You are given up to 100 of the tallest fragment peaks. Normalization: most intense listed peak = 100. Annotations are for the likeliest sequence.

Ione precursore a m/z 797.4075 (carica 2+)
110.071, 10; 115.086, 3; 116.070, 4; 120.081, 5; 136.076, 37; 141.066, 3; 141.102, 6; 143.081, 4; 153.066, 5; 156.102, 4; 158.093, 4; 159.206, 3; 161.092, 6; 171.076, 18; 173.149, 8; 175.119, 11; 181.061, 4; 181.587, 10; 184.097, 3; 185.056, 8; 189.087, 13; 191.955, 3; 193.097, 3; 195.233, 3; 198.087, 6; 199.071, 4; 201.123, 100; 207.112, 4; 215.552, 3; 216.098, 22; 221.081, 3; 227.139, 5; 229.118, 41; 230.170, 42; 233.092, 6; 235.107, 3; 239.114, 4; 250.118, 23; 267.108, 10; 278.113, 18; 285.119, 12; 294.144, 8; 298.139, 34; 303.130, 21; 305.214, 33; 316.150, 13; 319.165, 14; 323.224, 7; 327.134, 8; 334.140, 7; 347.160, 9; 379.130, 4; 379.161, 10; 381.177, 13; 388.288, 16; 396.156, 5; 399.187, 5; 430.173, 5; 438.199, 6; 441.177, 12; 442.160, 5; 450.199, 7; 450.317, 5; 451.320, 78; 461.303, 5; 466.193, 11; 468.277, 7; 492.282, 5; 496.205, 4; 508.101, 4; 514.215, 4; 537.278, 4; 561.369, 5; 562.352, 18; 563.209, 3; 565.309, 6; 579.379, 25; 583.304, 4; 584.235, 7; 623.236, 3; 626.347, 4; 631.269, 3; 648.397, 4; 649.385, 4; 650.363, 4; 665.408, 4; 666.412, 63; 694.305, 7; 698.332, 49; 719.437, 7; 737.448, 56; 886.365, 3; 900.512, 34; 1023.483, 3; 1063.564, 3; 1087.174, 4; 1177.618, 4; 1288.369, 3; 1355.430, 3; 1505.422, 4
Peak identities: 201.123 a2, 451.320 y1, 666.412 y3, 737.448 y4, 229.118 b2, 136.076 immonium Y, 900.512 y5, 298.139 b3-H2O, 305.214 cleaved tag, 579.379 y2, 250.118 internal-NY-CO, 216.098 internal-TN, 303.130 internal-STN, 171.076 internal-ST-H2O, 278.113 internal-NY, 562.352 y2-NH3, 316.150 b3, 189.087 internal-ST, 285.119 internal-STN-H2O, 441.177 internal-NYY, 466.193 internal-STNY, 379.161 internal-TNY, 327.134 internal-YY, 694.305 b6, 719.437 y4-H2O, 450.199 internal-YASQ, 198.087 internal-TN-H2O, 161.092 internal-ST-CO, 399.187 b4-H2O, 561.369 y2-H2O, 207.112 internal-YA-CO, 514.215 b5-NH3, 649.385 y3-NH3, 1177.618 y7, 648.397 y3-H2O, 235.107 internal-YA
Peptide call: DISTNYYASQK(+304.21) (confidence 99%)
PTMs: a TMTpro tag on K11 | Formula: C64[13C]7H109N15[15N]2O24 | Monoisotopic mass: 1592.8007 Da | Mass error: -0.2 ppm | Explained intensity: 64% | Bond coverage: 8 of 10 | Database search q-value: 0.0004 | Protein: Endoplasmin (Hsp90b1, P08113) | Position in protein: 672-682 | Protein's organism: Mus musculus | Precursor neutral mass: 1592.800 Da

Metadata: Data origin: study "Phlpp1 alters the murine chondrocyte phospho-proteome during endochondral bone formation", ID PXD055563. Organism of origin: Mus musculus. Conditions of this sample: material: chondrocytes; extract: total protein (unenriched); fraction: 06. The protease here was trypsin. Tandem mass spectra were obtained on Orbitrap Fusion Lumos.